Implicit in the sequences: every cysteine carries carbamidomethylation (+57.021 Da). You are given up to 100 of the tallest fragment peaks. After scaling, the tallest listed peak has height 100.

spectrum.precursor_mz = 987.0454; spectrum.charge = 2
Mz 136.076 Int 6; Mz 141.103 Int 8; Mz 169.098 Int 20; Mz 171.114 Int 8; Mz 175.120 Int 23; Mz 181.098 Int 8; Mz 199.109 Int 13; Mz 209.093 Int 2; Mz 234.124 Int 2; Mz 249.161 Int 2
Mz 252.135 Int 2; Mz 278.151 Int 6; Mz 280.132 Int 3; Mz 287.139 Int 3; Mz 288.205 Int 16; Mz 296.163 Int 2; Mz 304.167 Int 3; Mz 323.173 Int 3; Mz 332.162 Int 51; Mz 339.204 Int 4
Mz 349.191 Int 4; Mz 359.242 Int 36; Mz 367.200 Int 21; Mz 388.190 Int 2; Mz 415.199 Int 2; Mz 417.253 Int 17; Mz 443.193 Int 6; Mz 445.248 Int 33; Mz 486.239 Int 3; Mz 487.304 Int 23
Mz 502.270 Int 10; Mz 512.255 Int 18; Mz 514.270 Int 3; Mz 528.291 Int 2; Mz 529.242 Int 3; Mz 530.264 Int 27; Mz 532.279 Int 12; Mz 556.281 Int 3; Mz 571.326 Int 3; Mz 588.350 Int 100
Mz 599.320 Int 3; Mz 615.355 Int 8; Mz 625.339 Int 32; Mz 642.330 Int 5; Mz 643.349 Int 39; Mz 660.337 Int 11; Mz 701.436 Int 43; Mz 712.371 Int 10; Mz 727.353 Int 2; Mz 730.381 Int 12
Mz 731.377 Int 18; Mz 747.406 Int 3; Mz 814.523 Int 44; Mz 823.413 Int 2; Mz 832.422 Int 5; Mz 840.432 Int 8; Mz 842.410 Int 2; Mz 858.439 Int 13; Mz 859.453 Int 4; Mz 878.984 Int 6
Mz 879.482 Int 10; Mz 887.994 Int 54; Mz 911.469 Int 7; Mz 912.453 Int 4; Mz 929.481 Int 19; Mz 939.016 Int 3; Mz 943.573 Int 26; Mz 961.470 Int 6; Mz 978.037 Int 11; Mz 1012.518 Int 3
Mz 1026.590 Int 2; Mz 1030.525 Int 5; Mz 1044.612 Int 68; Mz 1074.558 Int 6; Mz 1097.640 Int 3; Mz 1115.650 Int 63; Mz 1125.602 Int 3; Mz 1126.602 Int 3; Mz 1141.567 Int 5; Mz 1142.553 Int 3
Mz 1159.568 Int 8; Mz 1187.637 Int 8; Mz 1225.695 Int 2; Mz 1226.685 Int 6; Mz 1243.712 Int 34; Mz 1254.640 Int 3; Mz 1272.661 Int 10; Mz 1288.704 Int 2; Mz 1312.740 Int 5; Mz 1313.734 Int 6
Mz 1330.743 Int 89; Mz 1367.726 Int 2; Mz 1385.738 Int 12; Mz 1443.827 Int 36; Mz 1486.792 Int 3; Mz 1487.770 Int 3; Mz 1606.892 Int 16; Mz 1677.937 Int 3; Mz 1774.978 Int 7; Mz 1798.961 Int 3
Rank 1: PTPAYLSQATELITQALR
Probability correct: 99%
Lower-ranked matches: n/a
Mods: none; Calculated mass: 1972.0629 Da; Mass error: +6.7 ppm; Matched intensity: 88%; Cleavages seen: 16 of 17; From protein: Sorting nexin-15 (SNX15, Q9NRS6); Position in protein: 264-281; Organism: Homo sapiens
Fragment assignments:
136.076,imm Y
141.103,int. PA-CO
169.098,int. PA
171.114,a2
175.120,y1
181.098,b2-H2O
199.109,b2
278.151,b3-H2O
287.139,int. SQA
288.205,y2
296.163,b3
332.162,int. PAY
339.204,a4
349.191,b4-H2O
359.242,y3
367.200,b4
445.248,int. PAYL
487.304,y4
502.270,a5
512.255,b5-H2O
530.264,b5
532.279,int. PAYLS
571.326,y5-NH3
588.350,y5
615.355,a6
625.339,b6-H2O
643.349,b6
660.337,int. PAYLSQ
701.436,y6
712.371,b7-H2O
730.381,b7
814.523,y7
840.432,b8-H2O
858.439,b8
878.984,y16-H2O++
879.482,y16-NH3++
887.994,y16++
911.469,b9-H2O
912.453,b9-NH3
929.481,b9
978.037,p-H2O++
1012.518,b10-H2O
1030.525,b10
1044.612,y9
1097.640,y10-H2O
1115.650,y10
1141.567,b11-H2O
1142.553,b11-NH3
1159.568,b11
1225.695,y11-H2O
1226.685,y11-NH3
1243.712,y11
1254.640,b12-H2O
1272.661,b12
1312.740,y12-H2O
1313.734,y12-H2O isotope
1330.743,y12
1367.726,b13-H2O
1385.738,b13
1443.827,y13
1486.792,b14
1606.892,y14
1677.937,y15
1774.978,y16
1798.961,b17

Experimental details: The sample derives from Homo sapiens. Tandem mass spectra were obtained by HCD.